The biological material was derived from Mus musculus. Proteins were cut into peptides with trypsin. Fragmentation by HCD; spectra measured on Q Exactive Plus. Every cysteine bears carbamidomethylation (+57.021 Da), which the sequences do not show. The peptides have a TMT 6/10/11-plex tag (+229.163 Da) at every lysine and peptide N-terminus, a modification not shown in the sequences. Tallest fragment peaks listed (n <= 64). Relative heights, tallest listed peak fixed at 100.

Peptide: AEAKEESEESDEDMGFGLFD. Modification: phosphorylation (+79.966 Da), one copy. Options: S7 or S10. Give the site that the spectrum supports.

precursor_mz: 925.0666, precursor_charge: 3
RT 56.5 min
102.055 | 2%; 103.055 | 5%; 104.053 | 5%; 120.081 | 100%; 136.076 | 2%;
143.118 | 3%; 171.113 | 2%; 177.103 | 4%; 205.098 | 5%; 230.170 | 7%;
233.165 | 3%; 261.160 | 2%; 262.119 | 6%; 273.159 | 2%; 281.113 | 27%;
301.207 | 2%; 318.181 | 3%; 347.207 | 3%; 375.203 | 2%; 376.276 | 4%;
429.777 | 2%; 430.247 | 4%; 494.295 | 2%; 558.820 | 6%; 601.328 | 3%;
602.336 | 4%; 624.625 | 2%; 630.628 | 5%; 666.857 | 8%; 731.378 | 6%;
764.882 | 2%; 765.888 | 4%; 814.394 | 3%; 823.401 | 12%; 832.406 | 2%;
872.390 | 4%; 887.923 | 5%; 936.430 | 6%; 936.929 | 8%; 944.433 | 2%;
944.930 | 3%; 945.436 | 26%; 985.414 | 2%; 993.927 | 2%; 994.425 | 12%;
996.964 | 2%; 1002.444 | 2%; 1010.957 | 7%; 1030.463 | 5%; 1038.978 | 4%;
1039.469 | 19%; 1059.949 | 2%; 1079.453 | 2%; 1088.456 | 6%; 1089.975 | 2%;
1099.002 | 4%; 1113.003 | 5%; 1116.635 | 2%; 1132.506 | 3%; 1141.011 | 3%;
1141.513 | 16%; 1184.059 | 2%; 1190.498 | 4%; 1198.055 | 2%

b7++ at 602.336, b8++ at 666.857 and b9++ at 731.378 will fit S10 but will not fit S7. Modified at S10: AEAKEESEES[+79.9663]DEDMGFGLFD.

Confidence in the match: confident
Fragment assignments: 281.113 = y2 +FD, 301.207 = b1 +A, 430.247 = b2 +E, 429.777 = b4++ +AK, 494.295 = b5++ +E, 1116.635 = b6 +E, 558.820 = b6++, 602.336 = b7++ +S, 666.857 = b8++ +E, 731.378 = b9++ +E, 872.390 = b11++ +S[+79.9663]D, 994.425 = b13++ +ED, 1059.949 = b14++ +M, 1088.456 = b15++ +G, 1190.498 = b17++ +FG, 765.888 = b10-H3PO4++, 823.401 = b11-H3PO4++, 887.923 = b12-H3PO4++, 945.436 = b13-H3PO4++, 985.414 = b13-H2O++, 1010.957 = b14-H3PO4++, 1039.469 = b15-H3PO4++, 1079.453 = b15-H2O++, 1113.003 = b16-H3PO4++, 1141.513 = b17-H3PO4++, 1198.055 = b18-H3PO4++, 143.118 = int. GL-CO, 171.113 = int. GL, 177.103 = int. GF-CO, 205.098 = int. GF, 233.165 = int. LF-CO, 261.160 = int. LF, 262.119 = int. GFG, 318.181 = int. FGL, 375.203 = int. GFGL, 102.055 = Imm-E, 104.053 = Imm-M, 120.081 = Imm-F, 230.170 = whole tag